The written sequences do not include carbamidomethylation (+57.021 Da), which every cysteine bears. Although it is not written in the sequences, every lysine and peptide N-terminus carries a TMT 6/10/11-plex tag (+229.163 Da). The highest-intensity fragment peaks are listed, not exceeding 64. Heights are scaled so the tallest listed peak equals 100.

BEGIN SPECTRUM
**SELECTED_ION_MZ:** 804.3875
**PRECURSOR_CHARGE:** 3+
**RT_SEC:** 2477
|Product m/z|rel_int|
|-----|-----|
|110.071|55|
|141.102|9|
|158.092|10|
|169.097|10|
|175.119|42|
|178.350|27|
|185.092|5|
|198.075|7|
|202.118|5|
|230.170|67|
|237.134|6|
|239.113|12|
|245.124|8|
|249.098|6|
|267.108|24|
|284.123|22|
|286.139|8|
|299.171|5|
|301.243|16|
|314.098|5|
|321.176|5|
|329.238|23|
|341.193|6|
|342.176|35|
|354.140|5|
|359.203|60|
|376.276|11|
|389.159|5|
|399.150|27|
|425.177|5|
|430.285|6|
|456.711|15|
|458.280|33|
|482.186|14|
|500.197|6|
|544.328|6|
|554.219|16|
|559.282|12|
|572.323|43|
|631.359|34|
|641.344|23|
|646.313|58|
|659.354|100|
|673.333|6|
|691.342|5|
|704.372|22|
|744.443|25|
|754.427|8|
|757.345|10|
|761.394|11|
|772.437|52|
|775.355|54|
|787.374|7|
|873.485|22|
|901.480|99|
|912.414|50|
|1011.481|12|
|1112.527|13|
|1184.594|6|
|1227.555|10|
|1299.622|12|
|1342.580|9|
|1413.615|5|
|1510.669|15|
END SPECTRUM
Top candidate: VENSLEPADDTVHESAEPSR
Match confidence: 99%
Modifications: only the fixed ones; Molecular formula: C97[13C]4H160N27[15N]O40; Monoisotopic mass: 2410.1451 Da; Precursor error: -1.8 ppm; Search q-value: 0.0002; Observed mass: 2410.141 Da
Annotated peaks: 175.119 = y_1, 359.203 = y_3, 559.282 = y_5, 646.313 = y_6, 775.355 = y_7, 912.414 = y_8, 456.711 = y_8(2+), 1011.481 = y_9, 1112.527 = y_10, 1227.555 = y_11, 1342.580 = y_12, 1413.615 = y_13, 1510.669 = y_14, 329.238 = b_1, 458.280 = b_2, 572.323 = b_3, 659.354 = b_4, 772.437 = b_5, 901.480 = b_6, 1184.594 = b_9, 1299.622 = b_10, 158.092 = y_1-NH3, 245.124 = y_2-NH3, 341.193 = y_3-H2O, 342.176 = y_3-NH3, 757.345 = y_7-H2O, 641.344 = b_4-H2O, 754.427 = b_5-H2O, 301.243 = a_1, 430.285 = a_2, 544.328 = a_3, 631.359 = a_4, 744.443 = a_5, 873.485 = a_6, 141.102 = internal PA-CO, 169.097 = internal PA, 185.092 = internal PS, 237.134 = internal VH, 239.113 = internal HE-CO, 249.098 = internal HE-H2O, 267.108 = internal HE, 284.123 = internal PAD, 354.140 = internal HES, 399.150 = internal PADD, 425.177 = internal HESA, 500.197 = internal PADDT, 110.071 = immonium H, 230.170 = intact tag

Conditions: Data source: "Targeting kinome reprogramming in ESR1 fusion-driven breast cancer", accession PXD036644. The study's record names Homo sapiens and Mus musculus. The peptides result from digestion with trypsin. Measured on LTQ Orbitrap (HCD).